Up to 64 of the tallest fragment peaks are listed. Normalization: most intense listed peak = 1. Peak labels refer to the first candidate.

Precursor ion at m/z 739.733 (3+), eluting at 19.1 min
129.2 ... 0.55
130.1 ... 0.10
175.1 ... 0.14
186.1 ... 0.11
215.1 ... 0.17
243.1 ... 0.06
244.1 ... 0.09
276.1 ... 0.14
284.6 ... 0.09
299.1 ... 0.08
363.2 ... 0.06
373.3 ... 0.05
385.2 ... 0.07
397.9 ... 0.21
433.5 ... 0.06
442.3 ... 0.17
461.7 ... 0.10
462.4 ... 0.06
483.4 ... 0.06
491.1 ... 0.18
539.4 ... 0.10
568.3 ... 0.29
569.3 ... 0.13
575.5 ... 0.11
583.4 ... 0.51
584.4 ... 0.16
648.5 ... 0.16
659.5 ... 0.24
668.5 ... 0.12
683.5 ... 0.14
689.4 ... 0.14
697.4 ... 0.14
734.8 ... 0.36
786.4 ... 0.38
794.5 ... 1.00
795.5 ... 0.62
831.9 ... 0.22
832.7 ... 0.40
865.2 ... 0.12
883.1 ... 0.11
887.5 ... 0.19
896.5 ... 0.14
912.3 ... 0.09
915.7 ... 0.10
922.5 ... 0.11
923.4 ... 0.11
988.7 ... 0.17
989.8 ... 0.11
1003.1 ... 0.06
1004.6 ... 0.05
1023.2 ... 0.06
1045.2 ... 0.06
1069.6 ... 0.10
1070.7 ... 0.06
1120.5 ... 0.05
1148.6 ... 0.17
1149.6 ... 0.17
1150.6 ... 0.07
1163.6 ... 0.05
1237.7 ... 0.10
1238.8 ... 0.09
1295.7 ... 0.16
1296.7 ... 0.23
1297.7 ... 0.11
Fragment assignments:
y1 175.1
b2 244.1
y5^2+ 284.6
y7^2+ 397.9
b8^2+ 442.3
b9^2+ 491.1
b10^2+ 539.4
y5 568.3
y5 iso1 569.3
b16^3+ 583.4
b12^2+ 648.5
y6 697.4
b7 786.4
y7 794.5
y8 922.5
y9 1069.6
y9 iso1 1070.7
b11 1148.6
y11 1237.7
y11 iso1 1238.8
b12 1295.7
Assignment: DQLRDASPPPAFKPEPPKAR
Posterior probability: 99%
Modified residues: none | Formula: C99H157N29O29 | Monoisotopic mass: 2216.1702 Da | Explained intensity: 41% | Bonds covered: 12 of 19 | Species: Mus musculus

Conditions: Derived from Mus musculus. Experimental condition: strain: TX1072 female embryonic stem cell line or derived clone; material: embryonic stem cell nuclear extract; extract: anti-FLAG immunoprecipitation, on-bead digest. The protease used was trypsin. Tandem mass spectra were obtained on Orbitrap Fusion by means of HCD fragmentation. Fragment masses are of low resolution, good to about 0.5 m/z.